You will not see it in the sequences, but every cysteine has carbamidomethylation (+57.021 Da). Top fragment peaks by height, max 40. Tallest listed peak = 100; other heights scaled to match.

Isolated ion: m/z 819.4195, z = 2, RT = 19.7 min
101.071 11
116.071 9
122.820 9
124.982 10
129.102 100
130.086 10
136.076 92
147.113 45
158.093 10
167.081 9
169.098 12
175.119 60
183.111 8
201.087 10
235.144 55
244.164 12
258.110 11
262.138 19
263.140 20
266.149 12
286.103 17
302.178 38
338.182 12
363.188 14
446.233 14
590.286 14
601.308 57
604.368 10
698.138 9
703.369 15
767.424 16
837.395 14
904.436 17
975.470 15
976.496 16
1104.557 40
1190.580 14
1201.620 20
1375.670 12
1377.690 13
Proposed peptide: KAGELNEEYKLTDK
Reliability: fairly confident, 90%
Cleavages seen: 5 of 13
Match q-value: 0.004
Source protein: Uncharacterized protein (PTTT1_LOCUS1265, A0A8J9X013)
Position in protein: 209-222
Organism: Phaeodactylum tricornutum
Observed mass: 1636.824 Da
Order not fixed by the main ion series: K1-E8, K10-L11
Fragment assignments: 129.102 (y1-H2O), 130.086 (y1-NH3), 136.076 (immonium Y), 147.113 (y1), 183.111 (b2-NH3), 258.110 (internal AGE), 262.138 (y2), 363.188 (y3), 604.368 (y5), 767.424 (y6)

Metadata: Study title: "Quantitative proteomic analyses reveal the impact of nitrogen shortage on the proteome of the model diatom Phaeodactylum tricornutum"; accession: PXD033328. The sample was sourced from Phaeodactylum tricornutum. Protease used: trypsin. Fragmentation was carried out by HCD, with Q Exactive HF as the instrument.